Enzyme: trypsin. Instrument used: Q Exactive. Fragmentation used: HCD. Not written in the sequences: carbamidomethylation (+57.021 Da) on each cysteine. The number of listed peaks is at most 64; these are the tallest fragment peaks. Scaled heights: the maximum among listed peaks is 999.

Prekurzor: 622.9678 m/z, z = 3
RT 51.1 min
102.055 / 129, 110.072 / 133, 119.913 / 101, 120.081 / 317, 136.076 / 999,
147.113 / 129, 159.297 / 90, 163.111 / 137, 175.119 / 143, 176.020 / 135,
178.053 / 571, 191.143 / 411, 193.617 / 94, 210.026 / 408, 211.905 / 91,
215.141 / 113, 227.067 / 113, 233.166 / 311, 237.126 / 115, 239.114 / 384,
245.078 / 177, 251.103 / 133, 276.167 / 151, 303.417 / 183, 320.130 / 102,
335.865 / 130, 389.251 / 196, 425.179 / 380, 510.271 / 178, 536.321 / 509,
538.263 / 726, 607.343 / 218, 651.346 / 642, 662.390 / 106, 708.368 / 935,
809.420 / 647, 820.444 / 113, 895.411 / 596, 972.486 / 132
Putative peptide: THADIIEDYTGDFITR
Match confidence: near certain
Also possible: none found
Monoisotopic mass: 1865.8796 Da
Neutral mass: 1865.882 Da
Stretches of unproven order: T1-H2, A3-D4, E7-D8, G11-D12
What each peak is: imm(E) at 102.055 | imm(H) at 110.072 | imm(F) at 120.081 | imm(Y) at 136.076 | y1 at 175.119 | IT internal at 215.141 | ED-H2O internal at 227.067 | b2 at 239.114 | ED internal at 245.078 | y2 at 276.167 | y3 at 389.251 | b4 at 425.179 | a5 at 510.271 | y4 at 536.321 | b5 at 538.263 | b6 at 651.346 | y6 at 708.368 | y7 at 809.420 | b8 at 895.411 | y8 at 972.486